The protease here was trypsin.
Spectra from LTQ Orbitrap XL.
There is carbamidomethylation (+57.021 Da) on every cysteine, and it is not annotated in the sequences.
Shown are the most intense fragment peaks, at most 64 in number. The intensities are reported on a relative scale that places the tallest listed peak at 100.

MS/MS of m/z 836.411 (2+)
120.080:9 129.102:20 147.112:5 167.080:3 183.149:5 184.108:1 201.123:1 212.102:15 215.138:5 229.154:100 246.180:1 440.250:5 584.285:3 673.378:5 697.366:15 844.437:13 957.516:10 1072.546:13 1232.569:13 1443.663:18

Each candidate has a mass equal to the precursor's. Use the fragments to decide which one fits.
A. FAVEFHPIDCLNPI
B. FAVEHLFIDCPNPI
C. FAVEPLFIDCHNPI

B; FAVEHLFIDCPNPI. How many b and y ions match? 3 for A, 9 for B and 2 for C.

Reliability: 0.99
Identified fragments: 120.080 F immonium; 184.108 int(PN-CO); 212.102 int(PN); 229.154 y2; 440.250 y4; 584.285 b5; 697.366 b6; 844.437 b7; 957.516 b8; 1072.546 b9; 1232.569 b10; 1443.663 b12